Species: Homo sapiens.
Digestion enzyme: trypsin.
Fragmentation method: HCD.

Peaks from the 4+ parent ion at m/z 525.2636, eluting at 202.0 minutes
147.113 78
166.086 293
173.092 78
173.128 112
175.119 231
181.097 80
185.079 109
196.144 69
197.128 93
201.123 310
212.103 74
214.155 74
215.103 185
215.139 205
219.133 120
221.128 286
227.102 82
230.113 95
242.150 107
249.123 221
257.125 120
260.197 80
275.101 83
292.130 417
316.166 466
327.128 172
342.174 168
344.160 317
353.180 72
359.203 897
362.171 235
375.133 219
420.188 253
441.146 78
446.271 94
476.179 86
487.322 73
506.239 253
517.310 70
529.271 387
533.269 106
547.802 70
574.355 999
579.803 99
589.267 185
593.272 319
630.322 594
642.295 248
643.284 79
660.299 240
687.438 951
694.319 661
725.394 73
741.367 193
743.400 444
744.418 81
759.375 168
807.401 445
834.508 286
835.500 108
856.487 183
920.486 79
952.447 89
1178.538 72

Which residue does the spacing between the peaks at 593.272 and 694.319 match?
The gap is 101.047, which matches threonine (T), residue mass 101.048.

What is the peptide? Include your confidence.
MDQTLAVYQQILTSM[Oxidation]PSR
Posterior probability: 99%

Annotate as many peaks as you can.
y1 +R: 175.12
y3 +PS: 359.20
y4 +M[Oxidation]: 506.24
y5 +S: 593.27
y6 +T: 694.32
y7 +L: 807.40
y8 +I: 920.49
b3 +MDQ: 375.13
b4 +T: 476.18
b5 +L: 589.27
b6 +A: 660.30
b7 +V: 759.38
b10 +YQQ: 1178.54
y3-17: 342.17
y5-64: 529.27
y6-64: 630.32
y7-64: 743.40
y8-64: 856.49
y10-18^2: 579.80
b6-18: 642.30
b6-17: 643.28
b7-18: 741.37
internal YQQ: 420.19
internal YQQI: 533.27

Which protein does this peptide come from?
Leptin (LEP, P41159), residues 75 to 92.

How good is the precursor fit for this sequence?
The calculated value is m/z 525.2631, and the resulting error is +0.9 ppm.